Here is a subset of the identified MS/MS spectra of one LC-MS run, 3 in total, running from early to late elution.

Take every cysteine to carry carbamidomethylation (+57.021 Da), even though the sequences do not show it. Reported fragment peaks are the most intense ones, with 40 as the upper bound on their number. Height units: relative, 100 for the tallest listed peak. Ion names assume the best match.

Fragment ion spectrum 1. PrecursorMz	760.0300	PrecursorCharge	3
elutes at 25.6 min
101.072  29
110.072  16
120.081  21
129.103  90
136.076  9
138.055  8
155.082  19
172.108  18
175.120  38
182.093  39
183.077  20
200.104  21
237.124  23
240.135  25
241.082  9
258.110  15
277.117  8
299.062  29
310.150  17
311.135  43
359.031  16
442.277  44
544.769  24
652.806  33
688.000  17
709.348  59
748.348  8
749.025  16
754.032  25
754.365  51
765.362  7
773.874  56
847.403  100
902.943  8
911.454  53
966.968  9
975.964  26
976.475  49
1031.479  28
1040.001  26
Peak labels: a1 (101.072), imm F (120.081), PG internal (155.082), a2 (172.108), y1 (175.120), b2-H2O (182.093), b2-NH3 (183.077), b2 (200.104), QE internal (258.110), FE internal (277.117), b3-H2O (310.150), b3-NH3 (311.135), y4 (442.277), y9^2 (544.769), b11^2 (652.806), y12^2 (709.348), p-H2O^3 (754.032), p-NH3^3 (754.365), y13-NH3^2 (765.362), y13^2 (773.874), y14^2 (847.403), y15-NH3^2 (902.943), y15^2 (911.454), y16-H2O^2 (966.968), y16^2 (975.964), y17-NH3^2 (1031.479), y17^2 (1040.001)
Top hit: QAQEKFELSENCSERPGLR (prob. 90%)
Monoisotopic mass: 2277.0808 Da
Share of listed intensity explained: 73%
Protein: Dynactin subunit 1 (DCTN1, Q14203)
Taxon: Homo sapiens

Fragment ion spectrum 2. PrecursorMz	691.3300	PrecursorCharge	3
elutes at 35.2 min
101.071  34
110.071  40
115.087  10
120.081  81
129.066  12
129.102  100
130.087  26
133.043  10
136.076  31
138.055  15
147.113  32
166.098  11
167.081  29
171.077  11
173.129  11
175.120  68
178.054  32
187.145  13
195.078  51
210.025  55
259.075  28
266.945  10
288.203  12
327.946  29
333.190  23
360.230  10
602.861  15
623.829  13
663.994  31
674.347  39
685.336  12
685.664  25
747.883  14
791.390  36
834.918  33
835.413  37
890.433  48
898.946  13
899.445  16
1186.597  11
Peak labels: a1 (101.071), imm F (120.081), y1 (175.120), b2-NH3 (259.075), y2 (288.203), y10^2 (623.829), y11^2 (674.347), p-H2O^3 (685.336), p-NH3^3 (685.664), y12^2 (747.883), y13^2 (791.390), y14^2 (834.918), y14^2 isotope (835.413), y15-NH3^2 (890.433), y15^2 (898.946), y15^2 isotope (899.445)
Top hit: QM(+15.99)QSSFTSSEQELERLR (prob. 99%)
Monoisotopic mass: 2070.9640 Da
Share of listed intensity explained: 45%
Protein: Kinectin (KTN1, Q86UP2)
Taxon: Homo sapiens

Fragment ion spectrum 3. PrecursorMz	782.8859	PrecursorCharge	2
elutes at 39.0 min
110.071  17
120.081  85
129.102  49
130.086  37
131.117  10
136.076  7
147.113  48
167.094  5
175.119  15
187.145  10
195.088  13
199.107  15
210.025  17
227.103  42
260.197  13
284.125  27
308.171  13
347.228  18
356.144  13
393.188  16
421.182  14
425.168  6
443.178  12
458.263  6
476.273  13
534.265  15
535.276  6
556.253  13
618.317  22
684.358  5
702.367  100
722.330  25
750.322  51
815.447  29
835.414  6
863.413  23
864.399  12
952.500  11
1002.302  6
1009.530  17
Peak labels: imm H (110.071), imm F (120.081), y1-H2O (129.102), y1-NH3 (130.086), y1 (147.113), GH-CO internal (167.094), GH internal (195.088), PE-CO internal (199.107), PE internal (227.103), y2 (260.197), PEG internal (284.125), GHL internal (308.171), y3 (347.228), PEE internal (356.144), PEGH internal (421.182), PEES internal (443.178), y4-H2O (458.263), y4 (476.273), PEGHL internal (534.265), y11^2 (618.317), y6-H2O (684.358), y6 (702.367), a7 (722.330), b7 (750.322), y7 (815.447), a8 (835.414), b8 (863.413), y8 (952.500), y9 (1009.530)
Top hit: (-17.03)-QAFPEGHLPEESLK (prob. 99%)
Monoisotopic mass: 1563.7569 Da
Share of listed intensity explained: 86%
Protein: Centrosome-associated protein ALMS1 (ALMS1, Q8TCU4)
Taxon: Homo sapiens

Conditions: Origin (species): Homo sapiens. The sample: material: ejaculated spermatozoa. Peptides were produced with trypsin as the protease. Ions fragmented via HCD.